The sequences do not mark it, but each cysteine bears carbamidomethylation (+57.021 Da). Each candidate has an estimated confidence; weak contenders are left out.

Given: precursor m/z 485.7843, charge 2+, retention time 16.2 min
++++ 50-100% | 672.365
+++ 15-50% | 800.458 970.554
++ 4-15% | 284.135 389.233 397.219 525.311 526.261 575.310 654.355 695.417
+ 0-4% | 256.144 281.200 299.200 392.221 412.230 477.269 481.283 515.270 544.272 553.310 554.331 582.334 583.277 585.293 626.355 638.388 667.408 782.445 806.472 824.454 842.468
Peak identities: 389.233 [y3 +LEK], 575.310 [y4 +W], 672.365 [y5 +P], 800.458 [y6 +K], 582.334 [b5], 695.417 [b6 +L], 824.454 [b7 +E], 654.355 [y5-H2O], 782.445 [y6-H2O], 392.221 [y6-NH3^2], 477.269 [precursor-NH3^2], 256.144 [int. PW-CO], 284.135 [int. PW], 397.219 [int. PWL], 412.230 [int. KPW], 525.311 [int. LKPW], 526.261 [int. PWLE]
Proposed sequence: GLKPWLEK
ID confidence: 99%
Next best: none found
Modified residues: none | Calculated mass: 969.5648 Da | Error: -11.0 ppm | Cleavages seen: 6 of 7 | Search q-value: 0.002 | Protein: Glucose-methanol-choline oxidoreductase N-terminal domain-containing protein (PDIGIT_LOCUS3265, A0A9W4U8Q6) | Position in protein: 122-129 | Taxon: Periconia digitata | Precursor neutral mass: 969.554 Da | Order not fixed by the main ion series: G1-L2

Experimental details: Taxon: Periconia digitata. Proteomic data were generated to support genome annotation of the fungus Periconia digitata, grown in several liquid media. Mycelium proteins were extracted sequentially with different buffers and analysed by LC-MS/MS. The sample: strain: Y3 (CNCM I-4278); material: mycelium. The proteins had been digested by trypsin. Acquisition was done on timsTOF Pro.